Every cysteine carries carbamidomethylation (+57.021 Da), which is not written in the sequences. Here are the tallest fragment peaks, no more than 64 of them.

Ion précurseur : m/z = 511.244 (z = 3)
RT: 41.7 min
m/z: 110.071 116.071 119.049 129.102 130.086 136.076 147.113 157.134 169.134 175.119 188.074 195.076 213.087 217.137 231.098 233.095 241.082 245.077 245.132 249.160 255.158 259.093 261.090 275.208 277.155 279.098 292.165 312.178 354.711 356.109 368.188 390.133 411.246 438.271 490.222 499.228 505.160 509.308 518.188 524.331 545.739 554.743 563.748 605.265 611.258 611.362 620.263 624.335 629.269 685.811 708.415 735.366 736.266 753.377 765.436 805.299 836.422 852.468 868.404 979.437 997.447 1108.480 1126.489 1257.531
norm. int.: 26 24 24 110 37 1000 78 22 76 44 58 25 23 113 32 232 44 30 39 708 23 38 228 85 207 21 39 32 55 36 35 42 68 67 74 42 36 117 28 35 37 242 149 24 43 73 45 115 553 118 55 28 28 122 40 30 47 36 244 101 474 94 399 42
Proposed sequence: SKYEM(+15.99)AAEAEMKK, less likely
Annotated peaks: 129.102 (y1-H2O), 130.086 (y1-NH3), 136.076 (immonium Y), 147.113 (y1), 275.208 (y2), 368.188 (y6++), 490.222 (b9-H2O++), 499.228 (b9++), 554.743 (b10-H2O++), 563.748 (b10++), 620.263 (b11-H2O++), 629.269 (b11++), 735.366 (y6), 979.437 (b9-H2O), 997.447 (b9), 1108.480 (b10-H2O), 1126.489 (b10), 1257.531 (b11)

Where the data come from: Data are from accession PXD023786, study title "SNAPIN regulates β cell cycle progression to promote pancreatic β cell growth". Species of origin: Mus musculus. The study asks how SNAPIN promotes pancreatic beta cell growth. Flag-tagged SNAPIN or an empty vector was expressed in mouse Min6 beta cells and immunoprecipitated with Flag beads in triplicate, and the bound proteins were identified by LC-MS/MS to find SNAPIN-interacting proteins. Recorded for this sample: strain: Min6; material: pancreatic beta cell line cells; treatment: anti-Flag pull-down; extract: Flag immunoprecipitation eluate. Digestion was done with trypsin. Instrument and fragmentation method: Orbitrap Fusion Lumos, HCD.